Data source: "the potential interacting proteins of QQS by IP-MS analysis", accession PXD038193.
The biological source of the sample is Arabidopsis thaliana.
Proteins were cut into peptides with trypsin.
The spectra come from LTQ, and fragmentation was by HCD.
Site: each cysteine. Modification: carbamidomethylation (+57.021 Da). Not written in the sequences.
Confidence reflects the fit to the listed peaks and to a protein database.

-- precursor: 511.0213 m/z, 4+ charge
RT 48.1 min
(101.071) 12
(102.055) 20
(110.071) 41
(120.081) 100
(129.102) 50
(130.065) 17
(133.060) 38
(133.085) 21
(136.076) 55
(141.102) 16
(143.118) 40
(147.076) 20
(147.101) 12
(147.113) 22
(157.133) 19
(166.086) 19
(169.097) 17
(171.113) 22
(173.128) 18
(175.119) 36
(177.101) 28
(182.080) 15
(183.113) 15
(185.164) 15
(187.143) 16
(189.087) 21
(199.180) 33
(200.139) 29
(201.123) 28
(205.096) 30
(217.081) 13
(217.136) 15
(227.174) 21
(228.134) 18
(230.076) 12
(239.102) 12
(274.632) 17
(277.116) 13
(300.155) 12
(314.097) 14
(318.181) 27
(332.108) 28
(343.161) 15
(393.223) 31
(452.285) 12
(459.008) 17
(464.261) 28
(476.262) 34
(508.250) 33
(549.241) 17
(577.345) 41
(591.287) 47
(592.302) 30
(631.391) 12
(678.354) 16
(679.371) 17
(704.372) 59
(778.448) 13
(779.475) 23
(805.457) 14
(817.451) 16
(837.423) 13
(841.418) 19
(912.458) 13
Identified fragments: 120.081 = imm(F), 136.076 = imm(Y), 110.071 = imm(H), 175.119 = y1, 508.250 = y4, 393.223 = y3, 200.139 = a2, 841.418 = y7, 228.134 = b2, 274.632 = b5-H2O²⁺, 549.241 = b5-NH3, 678.354 = y6, 912.458 = y8, 101.071 = a1
Candidates:
1) QVSHNLLLSHAYAVDAFR (85%)
2) something else (15%)
Calculated monoisotopic mass: 2040.0541 Da | Mass error: +1.0 ppm | Measured neutral mass: 2040.056 Da